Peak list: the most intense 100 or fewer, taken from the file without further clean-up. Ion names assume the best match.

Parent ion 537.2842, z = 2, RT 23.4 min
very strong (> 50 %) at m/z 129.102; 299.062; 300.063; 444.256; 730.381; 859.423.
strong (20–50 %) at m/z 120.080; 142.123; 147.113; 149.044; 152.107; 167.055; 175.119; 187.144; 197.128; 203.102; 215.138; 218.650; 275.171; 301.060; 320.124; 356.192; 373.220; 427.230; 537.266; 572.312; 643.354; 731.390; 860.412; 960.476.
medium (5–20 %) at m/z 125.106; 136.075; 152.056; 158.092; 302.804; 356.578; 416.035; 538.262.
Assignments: 175.12 y1+ +R; 373.22 y3+ +PT; 444.26 y4+ +A; 572.31 y5+ +Q; 643.35 y6+ +A; 730.38 y7+ +S; 859.42 y8+ +E; 960.48 y9+ +T; 215.14 b2+ +LT; 158.09 y1-NH3+; 356.19 y3-NH3+; 427.23 y4-NH3+; 197.13 b2-H2O+; 187.14 a2+; 731.39 y7+ 13C
Possible peptides:
1) LTESAQAPTR (0.99)
PTMs: none
Elemental formula: C44H76N14O17
Calculated mass: 1072.5513 Da
Mass error: +2.4 ppm
Share of listed intensity explained: 47%
Measured neutral mass: 1072.554 Da
Residues whose order the peaks leave open: P8-T9

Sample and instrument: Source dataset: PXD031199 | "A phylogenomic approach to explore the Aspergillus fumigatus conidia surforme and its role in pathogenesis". Conditions of this sample: material: conidial surface peptides (trypsin shaving); medium: potato dextrose agar. The sample was digested using trypsin. Recorded on Q Exactive HF.